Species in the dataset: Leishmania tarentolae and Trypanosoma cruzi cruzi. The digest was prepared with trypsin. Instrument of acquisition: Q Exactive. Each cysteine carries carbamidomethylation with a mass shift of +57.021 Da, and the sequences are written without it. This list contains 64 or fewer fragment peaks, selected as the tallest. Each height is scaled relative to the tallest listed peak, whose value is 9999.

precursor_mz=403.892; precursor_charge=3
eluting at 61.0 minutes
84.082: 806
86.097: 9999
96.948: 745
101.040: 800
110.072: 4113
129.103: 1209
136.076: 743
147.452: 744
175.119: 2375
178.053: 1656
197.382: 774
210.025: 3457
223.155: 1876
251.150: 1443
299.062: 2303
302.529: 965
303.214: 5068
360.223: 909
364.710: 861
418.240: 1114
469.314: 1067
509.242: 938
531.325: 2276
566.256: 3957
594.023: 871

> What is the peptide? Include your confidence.
HIEDAILDKR, 99%

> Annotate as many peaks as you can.
- imm. K-NH3, 84.082
- imm. L/I, 86.097
- imm. H, 110.072
- y1, 175.119
- a2, 223.155
- b2, 251.150
- y2, 303.214
- y3, 418.240
- y4, 531.325
- b5, 566.256

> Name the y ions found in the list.
y1, y2, y3 and y4.